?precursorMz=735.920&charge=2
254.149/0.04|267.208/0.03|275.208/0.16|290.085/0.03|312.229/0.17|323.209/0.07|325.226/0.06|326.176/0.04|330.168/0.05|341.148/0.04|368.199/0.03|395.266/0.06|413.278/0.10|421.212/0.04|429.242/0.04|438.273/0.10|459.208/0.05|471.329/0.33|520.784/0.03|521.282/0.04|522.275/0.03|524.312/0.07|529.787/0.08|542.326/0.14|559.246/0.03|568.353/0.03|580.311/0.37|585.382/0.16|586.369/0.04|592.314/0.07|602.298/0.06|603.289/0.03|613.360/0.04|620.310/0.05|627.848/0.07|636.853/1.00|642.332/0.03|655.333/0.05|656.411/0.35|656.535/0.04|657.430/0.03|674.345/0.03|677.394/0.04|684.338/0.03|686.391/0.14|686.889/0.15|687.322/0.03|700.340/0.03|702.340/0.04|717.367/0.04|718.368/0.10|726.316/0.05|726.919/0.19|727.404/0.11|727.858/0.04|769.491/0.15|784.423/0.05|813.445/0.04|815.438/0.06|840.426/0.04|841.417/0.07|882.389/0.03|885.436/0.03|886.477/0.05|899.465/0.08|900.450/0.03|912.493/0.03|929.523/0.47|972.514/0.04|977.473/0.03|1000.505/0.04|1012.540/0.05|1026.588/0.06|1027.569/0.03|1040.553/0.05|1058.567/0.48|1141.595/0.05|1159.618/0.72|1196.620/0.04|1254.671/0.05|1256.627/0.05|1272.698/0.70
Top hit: VVLTEC[+57.0215]IANPVKK
P(correct): 99%
Intensity explained: 77%
Bond coverage: 10 of 12
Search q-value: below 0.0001
Species: Myxococcus xanthus
Marked peaks:
275.208: y2
312.229: b3
325.226: int PVK
395.266: b4-H2O
413.278: b4
471.329: y4
520.784: y9-H2O^2
521.282: y9-NH3^2
524.312: b5-H2O
529.787: y9^2
542.326: b5
568.353: y5-NH3
580.311: y10^2
585.382: y5
627.848: y11-H2O^2
636.853: y11^2
656.411: y6
684.338: b6-H2O
686.391: y12^2
686.889: y12^2 M+1
702.340: b6
726.919: p-H2O^2
727.404: p-NH3^2
769.491: y7
815.438: b7
886.477: b8
912.493: y8-NH3
929.523: y8
972.514: a9
1000.505: b9
1040.553: y9-H2O
1058.567: y9
1141.595: y10-H2O
1159.618: y10
1196.620: b11
1254.671: y11-H2O
1272.698: y11

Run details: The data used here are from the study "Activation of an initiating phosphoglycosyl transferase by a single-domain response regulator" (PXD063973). Organism of origin: Myxococcus xanthus DK 1622. Sample conditions: strain: DK1622 background; material: cells. The digesting enzyme was trypsin. The spectra come from Orbitrap Exploris 480, and fragmentation was by HCD.